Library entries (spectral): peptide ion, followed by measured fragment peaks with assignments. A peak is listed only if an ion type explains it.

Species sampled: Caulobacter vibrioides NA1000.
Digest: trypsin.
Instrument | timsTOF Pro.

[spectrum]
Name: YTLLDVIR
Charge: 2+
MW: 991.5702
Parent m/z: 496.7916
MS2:
237.1204,56 a2+;247.1063,74 b2-H2O+;265.1192,45 b2+;
288.2050,16 y2+;360.1910,75 b3-H2O+;387.2692,172 y3+;
441.2715,10 int. LLDV;502.2965,501 y4+;598.3591,17 y5-NH3+;
615.3805,713 y5+;728.4640,999 y6+;811.5045,75 y7-H2O+;
812.4889,11 y7-NH3+;829.5125,506 y7+
Est. probability: 0.99

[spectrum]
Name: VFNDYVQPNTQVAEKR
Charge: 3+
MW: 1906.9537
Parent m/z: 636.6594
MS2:
219.1480,96 a2+;230.0750,49 int. ND;391.1992,88 int. YVQ;
512.7809,50 y9-H2O++;576.8141,93 y10-H2O++;602.3588,65 y5+;
716.8804,177 y12++;774.3938,158 y13++;866.4025,116 b7+;
945.5102,53 y8+;1025.5325,39 y9-NH3+;1042.5609,831 y9+;
1170.6206,305 y10+;1661.8259,999 y14+
Est. probability: 0.99